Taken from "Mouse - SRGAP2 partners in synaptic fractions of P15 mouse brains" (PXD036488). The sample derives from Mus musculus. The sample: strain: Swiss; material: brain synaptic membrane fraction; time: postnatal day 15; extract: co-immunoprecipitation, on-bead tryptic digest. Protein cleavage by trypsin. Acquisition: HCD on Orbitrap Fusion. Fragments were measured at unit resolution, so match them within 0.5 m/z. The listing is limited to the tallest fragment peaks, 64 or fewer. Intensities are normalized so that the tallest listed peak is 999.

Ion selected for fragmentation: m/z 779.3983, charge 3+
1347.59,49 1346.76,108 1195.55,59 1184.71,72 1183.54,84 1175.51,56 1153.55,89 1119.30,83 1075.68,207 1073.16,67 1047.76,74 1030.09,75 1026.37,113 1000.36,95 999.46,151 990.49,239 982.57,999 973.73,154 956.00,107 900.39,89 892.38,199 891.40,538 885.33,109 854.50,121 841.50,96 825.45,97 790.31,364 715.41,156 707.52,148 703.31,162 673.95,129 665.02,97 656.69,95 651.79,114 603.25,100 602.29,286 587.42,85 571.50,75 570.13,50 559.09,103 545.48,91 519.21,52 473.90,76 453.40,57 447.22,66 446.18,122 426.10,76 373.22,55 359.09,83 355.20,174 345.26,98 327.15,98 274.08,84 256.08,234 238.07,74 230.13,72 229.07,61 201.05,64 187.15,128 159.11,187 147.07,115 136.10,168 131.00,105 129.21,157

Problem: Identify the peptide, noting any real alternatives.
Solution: VSSVPSRAQSPSYVTSTGVSPSR (prob. 0.99)

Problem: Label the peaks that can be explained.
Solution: {"imm(Y)": 136.10, "a2+": 159.11, "b2+": 187.15, "b3-H2O+": 256.08, "b3+": 274.08, "b4-H2O+": 355.20, "y3+": 359.09, "b4+": 373.22, "y4+": 446.18, "y6+": 602.29, "y6+ iso1": 603.25, "b13-H2O++": 665.02, "b13++": 673.95, "y7+": 703.31, "y8+": 790.31, "y9+": 891.40, "y9+ iso1": 892.38, "y19++": 982.57, "y10+": 990.49, "b10+": 999.46, "b10+ iso1": 1000.36, "y21++": 1075.68, "y22++": 1119.30, "y11+": 1153.55, "b12+": 1183.54, "b12+ iso1": 1184.71, "b13+": 1346.76, "b13+ iso1": 1347.59}

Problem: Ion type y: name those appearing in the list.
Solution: y3, y4, y6, y7, y8, y9, y10, y11, y19, y21 and y22.

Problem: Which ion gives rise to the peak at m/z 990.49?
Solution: The signal at m/z 990.49 is annotated y10+: the last 10 residues (VTSTGVSPSR), charge 1+.